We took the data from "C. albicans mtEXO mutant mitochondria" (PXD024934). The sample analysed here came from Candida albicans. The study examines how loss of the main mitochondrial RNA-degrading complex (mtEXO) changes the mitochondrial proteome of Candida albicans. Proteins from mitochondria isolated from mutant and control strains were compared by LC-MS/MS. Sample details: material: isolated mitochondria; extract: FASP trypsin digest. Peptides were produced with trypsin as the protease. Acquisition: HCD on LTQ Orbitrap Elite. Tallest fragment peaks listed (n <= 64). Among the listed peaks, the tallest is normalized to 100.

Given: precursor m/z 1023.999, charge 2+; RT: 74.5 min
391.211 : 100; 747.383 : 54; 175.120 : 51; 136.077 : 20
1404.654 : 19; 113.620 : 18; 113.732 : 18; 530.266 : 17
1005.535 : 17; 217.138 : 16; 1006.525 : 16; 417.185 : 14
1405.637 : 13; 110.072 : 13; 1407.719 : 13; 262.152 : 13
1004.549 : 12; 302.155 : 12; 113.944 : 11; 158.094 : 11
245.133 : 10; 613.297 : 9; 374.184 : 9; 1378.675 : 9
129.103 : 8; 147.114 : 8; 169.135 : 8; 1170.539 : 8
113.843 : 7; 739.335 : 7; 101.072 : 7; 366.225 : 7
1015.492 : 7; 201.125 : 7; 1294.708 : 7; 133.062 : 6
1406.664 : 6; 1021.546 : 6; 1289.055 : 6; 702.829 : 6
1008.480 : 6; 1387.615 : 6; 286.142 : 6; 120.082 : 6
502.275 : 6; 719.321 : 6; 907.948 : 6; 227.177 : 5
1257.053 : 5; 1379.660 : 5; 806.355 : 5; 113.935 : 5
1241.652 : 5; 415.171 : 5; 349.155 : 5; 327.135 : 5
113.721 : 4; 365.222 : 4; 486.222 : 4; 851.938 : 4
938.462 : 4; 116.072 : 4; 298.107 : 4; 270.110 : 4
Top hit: IMGLDLPHGGHLSHGYQTN (probable, 90%)
Molecular formula: C89H135N27O27S
Calculated monoisotopic mass: 2045.9741 Da
Protein match: Serine hydroxymethyltransferase (SHM1, A0A1D8PRB3)
Location: 151-169
Organism: Candida albicans
Neutral mass: 2045.983 Da
Specificity: one end was not made by the enzyme
What each peak is:
101.072  imm Q
110.072  imm H
133.062  y1
136.077  imm Y
217.138  a2
245.133  b2
286.142  int GLD
302.155  b3
349.155  int GYQ
417.185  int MGLD
486.222  int PHGGH
502.275  a5
530.266  b5
702.829  y13(2+)
719.321  y6
806.355  y7
1015.492  precursor-NH3(2+)
1170.539  y11
1241.652  b12
1387.615  y13-NH3
1404.654  y13